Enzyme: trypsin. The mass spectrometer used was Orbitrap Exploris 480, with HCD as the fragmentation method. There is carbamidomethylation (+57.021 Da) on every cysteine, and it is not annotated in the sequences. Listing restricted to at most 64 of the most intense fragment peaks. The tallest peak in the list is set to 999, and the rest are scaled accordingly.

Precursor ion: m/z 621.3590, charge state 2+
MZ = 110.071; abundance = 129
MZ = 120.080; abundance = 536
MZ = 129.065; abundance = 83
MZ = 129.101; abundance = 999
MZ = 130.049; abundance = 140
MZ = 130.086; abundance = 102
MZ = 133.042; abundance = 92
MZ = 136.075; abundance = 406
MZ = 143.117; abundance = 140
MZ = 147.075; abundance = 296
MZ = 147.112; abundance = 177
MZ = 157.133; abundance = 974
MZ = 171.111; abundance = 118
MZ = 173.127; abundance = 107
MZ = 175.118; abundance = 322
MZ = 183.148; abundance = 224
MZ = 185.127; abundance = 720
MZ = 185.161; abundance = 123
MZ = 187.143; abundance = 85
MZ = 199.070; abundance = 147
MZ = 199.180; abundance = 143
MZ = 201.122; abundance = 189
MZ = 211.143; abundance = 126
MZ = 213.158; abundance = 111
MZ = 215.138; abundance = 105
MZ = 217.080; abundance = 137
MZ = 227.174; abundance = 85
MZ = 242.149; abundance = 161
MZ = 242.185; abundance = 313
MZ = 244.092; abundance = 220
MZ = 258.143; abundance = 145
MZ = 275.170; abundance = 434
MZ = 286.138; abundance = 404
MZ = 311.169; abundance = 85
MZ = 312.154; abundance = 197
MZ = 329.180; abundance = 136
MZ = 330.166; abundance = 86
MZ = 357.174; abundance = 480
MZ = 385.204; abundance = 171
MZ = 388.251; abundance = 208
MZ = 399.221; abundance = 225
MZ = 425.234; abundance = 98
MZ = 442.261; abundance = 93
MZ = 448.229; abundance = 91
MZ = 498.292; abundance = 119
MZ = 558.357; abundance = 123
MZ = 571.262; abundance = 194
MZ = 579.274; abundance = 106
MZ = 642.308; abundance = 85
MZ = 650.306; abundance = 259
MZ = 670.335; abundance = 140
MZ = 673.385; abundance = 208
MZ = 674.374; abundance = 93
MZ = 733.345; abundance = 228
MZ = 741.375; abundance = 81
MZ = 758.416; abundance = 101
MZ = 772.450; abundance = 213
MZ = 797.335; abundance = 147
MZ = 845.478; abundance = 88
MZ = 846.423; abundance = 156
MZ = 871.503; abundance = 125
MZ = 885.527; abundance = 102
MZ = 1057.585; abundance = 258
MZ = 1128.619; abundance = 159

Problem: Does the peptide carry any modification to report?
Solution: No, none.

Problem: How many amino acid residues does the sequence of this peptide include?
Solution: Its length is 12 residues.

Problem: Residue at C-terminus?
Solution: That is glutamine (Q).

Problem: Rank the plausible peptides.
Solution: LAGDIVDAVLKQ
Probability correct: 0.99

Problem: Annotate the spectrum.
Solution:
ion	m/z
y1	147.075
y2	275.170
y3	388.251
y5	558.357
y6	673.385
y7	772.450
y8	885.527
y10	1057.585
y11	1128.619
b2	185.127
b3	242.149
b4	357.174
y1-H2O	129.065
y1-NH3	130.049
y2-NH3	258.143
a2	157.133
a4	329.180
internal-AGD	244.092
internal-GDI	286.138
internal-GDIV	385.204
internal-IVDA	399.221
Likely co-fragmented peptide: ESLLM[Oxidation]AMCIR (2+, m/z 620.30): y1 175.118, b2 217.080, b3 330.166, y3 448.229, y4 579.274, y5 650.306